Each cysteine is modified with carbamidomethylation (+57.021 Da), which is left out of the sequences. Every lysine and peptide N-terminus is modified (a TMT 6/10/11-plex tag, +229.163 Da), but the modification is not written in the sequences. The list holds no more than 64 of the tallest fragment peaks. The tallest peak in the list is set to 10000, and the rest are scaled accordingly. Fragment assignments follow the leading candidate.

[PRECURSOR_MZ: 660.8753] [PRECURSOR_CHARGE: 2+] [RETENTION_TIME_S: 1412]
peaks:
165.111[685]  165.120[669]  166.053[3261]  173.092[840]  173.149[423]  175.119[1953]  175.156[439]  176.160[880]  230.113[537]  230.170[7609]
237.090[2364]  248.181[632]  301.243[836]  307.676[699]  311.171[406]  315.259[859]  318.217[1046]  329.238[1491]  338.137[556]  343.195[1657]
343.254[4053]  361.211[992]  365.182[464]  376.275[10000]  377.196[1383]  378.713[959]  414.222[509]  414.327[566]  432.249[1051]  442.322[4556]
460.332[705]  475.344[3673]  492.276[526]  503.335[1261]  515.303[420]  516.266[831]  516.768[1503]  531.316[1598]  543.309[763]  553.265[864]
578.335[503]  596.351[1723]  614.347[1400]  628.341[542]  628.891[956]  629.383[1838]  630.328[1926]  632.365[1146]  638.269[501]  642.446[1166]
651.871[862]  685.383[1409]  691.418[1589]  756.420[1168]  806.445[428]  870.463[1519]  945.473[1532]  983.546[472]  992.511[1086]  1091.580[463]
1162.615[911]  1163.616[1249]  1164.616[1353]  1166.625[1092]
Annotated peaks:
376.275: y1
578.335: y3
691.418: y4
806.445: y5
992.511: y7
329.238: b1
515.303: b3
630.328: b4
945.473: b7
301.243: a1
651.871: p-18^2+
230.170: tag ion
Assignment: VGEDLSDK (0.99)
Formula: C51[13C]8H99N11[15N]2O20
Calculated mass: 1319.7338 Da
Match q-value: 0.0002
Source protein: Leucine--tRNA ligase (leuS, A0ABX6NDF9)
Measured neutral mass: 1319.736 Da
Residues the ladder does not order: G2-E3, S6-D7

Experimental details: Material from Oceanidesulfovibrio marinus was analysed. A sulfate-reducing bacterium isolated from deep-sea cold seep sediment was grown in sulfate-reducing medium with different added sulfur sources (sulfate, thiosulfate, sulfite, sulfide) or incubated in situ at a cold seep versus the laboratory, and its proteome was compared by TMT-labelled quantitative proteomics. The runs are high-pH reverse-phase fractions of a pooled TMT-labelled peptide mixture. The sample: run type: fraction series; strain: CS1; material: cells. Proteolysis was carried out with trypsin. Which instrument and fragmentation? Q Exactive Plus and HCD.